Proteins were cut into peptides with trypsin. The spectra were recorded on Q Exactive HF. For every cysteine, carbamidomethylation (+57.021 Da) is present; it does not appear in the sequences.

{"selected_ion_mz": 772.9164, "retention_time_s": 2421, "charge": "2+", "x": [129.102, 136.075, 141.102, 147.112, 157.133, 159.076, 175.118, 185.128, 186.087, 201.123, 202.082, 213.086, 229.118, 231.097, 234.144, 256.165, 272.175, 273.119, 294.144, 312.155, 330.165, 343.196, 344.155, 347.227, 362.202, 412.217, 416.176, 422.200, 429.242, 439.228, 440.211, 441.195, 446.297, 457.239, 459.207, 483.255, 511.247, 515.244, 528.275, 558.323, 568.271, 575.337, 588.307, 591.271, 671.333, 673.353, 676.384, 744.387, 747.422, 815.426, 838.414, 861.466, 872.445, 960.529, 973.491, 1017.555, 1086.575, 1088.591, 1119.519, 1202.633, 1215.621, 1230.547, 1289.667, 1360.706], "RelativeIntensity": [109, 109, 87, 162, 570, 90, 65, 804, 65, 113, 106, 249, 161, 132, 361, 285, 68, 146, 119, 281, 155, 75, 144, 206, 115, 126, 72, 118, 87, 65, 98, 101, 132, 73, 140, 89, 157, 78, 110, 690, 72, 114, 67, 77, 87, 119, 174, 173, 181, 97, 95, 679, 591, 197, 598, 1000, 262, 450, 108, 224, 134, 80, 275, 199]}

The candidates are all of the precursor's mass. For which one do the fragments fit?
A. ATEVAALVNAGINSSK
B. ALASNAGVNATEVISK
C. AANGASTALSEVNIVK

Select B (ALASNAGVNATEVISK). The matched b and y ions number 2 for A, 19 for B and 1 for C.

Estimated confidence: almost certain
Interpreted peaks: 147.112 y(1) +K; 234.144 y(2) +S; 347.227 y(3) +I; 446.297 y(4) +V; 575.337 y(5) +E; 676.384 y(6) +T; 747.422 y(7) +A; 861.466 y(8) +N; 960.529 y(9) +V; 1017.555 y(10) +G; 1088.591 y(11) +A; 1202.633 y(12) +N; 1289.667 y(13) +S; 1360.706 y(14) +A; 185.128 b(2) +AL; 256.165 b(3) +A; 343.196 b(4) +S; 457.239 b(5) +N; 528.275 b(6) +A; 129.102 y(1)-H2O; 439.228 b(5)-H2O; 440.211 b(5)-NH3; 511.247 b(6)-NH3; 568.271 b(7)-NH3; 157.133 a(2); 429.242 a(5); 159.076 AS internal; 186.087 NA internal; 201.123 IS internal; 202.082 SN internal; 213.086 TE-H2O internal; 229.118 EV internal; 231.097 TE internal; 273.119 ASN internal; 312.155 TEV-H2O internal; 330.165 TEV internal; 344.155 ASNA internal; 416.176 NATE internal